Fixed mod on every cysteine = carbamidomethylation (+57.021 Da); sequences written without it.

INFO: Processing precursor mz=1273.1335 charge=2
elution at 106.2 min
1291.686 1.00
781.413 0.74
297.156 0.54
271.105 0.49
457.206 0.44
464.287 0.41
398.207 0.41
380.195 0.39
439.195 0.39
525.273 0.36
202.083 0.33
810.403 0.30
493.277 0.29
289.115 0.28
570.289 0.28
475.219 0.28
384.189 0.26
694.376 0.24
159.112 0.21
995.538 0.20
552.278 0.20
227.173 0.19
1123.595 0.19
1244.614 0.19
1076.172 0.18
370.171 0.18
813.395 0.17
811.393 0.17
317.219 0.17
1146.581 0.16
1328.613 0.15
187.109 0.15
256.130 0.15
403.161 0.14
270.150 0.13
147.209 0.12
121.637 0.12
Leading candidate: SVSNSILECYTPAQTISTEFAVK
P(correct): 90%
Modified residues: only the fixed ones | Formula: C111H177N27O39S | Precursor error: +4.2 ppm | Protein: Hepatocyte growth factor receptor (MET, P08581) | Stretches of unproven order: S1-V2, S3-S5, I6-T11, P12-A13, T15-I16, T18-E19, A21-K23
Peak labels:
mz,ion
317.219,y3
464.287,y4
694.376,y6
781.413,y7
995.538,y9
1123.595,y10
1291.686,y12
187.109,b2
475.219,b5
256.130,b3-H2O
370.171,b4-H2O
457.206,b5-H2O
570.289,b6-H2O
813.395,b8-NH3
159.112,a2
202.083,int(SN)
227.173,int(IL)
271.105,int(SNS-H2O)
289.115,int(SNS)
297.156,int(PAQ)
403.161,int(LEC)

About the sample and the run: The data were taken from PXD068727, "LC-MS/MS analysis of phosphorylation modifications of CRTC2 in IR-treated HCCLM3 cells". Sample source (organism): Homo sapiens. Conditions of this sample: strain: HCCLM3; material: cells; treatment: ionizing irradiation; extract: CRTC2 pull-down, tryptic digest. Proteolysis: trypsin. Run on Orbitrap Eclipse, fragmented with HCD.